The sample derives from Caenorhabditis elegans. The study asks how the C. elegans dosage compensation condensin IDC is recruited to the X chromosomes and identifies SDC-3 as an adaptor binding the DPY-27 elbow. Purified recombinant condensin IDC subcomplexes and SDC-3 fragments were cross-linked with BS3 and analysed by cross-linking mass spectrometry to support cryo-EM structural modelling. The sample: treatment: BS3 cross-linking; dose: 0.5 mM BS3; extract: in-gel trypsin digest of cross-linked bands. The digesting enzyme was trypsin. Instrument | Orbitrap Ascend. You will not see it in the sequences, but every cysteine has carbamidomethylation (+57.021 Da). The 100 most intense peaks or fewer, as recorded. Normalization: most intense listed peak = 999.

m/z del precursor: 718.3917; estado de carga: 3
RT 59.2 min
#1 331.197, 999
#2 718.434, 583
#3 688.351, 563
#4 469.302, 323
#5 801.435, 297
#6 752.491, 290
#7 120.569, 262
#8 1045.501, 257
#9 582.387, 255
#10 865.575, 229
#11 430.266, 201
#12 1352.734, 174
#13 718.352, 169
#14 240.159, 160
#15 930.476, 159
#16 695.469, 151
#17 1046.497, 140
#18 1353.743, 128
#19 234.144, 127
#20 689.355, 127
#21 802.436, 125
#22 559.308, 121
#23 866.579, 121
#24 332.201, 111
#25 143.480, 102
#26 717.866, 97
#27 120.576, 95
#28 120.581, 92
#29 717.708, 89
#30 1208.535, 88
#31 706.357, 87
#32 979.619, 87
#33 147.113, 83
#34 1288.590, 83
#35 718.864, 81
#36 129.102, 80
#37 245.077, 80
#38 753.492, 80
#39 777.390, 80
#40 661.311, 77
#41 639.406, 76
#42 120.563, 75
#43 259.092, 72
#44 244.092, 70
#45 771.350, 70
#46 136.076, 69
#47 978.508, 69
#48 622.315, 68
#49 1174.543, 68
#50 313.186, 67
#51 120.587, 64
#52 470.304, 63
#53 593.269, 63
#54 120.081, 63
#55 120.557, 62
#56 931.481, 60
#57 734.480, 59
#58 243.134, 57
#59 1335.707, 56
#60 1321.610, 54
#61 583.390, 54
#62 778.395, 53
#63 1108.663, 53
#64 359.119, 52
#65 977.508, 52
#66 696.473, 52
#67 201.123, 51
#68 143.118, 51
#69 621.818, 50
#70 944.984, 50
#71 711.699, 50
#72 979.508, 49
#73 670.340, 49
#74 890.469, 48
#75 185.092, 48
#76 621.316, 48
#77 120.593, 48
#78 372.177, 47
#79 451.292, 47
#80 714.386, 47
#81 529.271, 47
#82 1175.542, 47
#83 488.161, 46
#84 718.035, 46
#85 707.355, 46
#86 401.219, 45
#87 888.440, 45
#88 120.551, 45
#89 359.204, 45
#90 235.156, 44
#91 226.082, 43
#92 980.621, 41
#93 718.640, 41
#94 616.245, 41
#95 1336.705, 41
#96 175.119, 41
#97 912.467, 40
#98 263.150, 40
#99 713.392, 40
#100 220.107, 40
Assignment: KIAK(+27.99)ILGLNEDEIEEVPSK
Posterior probability: 85%
Modifications: formylation on K4; Calculated mass: 2152.1627 Da; Mass error: -4.4 ppm; Backbone bonds with an ion: 15 of 18; Protein's organism: Caenorhabditis elegans; Precursor neutral mass: 2152.153 Da; Order not fixed by the main ion series: K1-K4
Annotation:
  129.102 y1-H2O
  147.113 y1
  185.092 internal-PS
  226.082 internal-NE-H2O
  234.144 y2
  235.156 b4++
  243.134 internal-EI
  244.092 internal-NE
  245.077 internal-ED
  259.092 internal-EE
  313.186 y3-H2O
  331.197 y3
  332.201 y3 M+1
  359.119 internal-NED
  372.177 internal-EIE
  401.219 y7++
  430.266 y4
  451.292 b4-H2O
  469.302 b4
  470.304 b4 M+1
  488.161 internal-NEDE
  559.308 y5
  582.387 b5
  583.390 b5 M+1
  670.340 y6-H2O
  688.351 y6
  689.355 y6 M+1
  695.469 b6
  696.473 b6 M+1
  734.480 b7-H2O
  752.491 b7
  753.492 b7 M+1
  777.390 y14-H2O++
  801.435 y7
  802.436 y7 M+1
  865.575 b8
  866.579 b8 M+1
  912.467 y8-H2O
  930.476 y8
  931.481 y8 M+1
  979.619 b9
  980.621 b9 M+1
  1045.501 y9
  1046.497 y9 M+1
  1108.663 b10
  1174.543 y10
  1175.542 y10 M+1
  1288.590 y11
  1335.707 b12-NH3
  1336.705 b12-NH3 M+1
  1352.734 b12
  1353.743 b12 M+1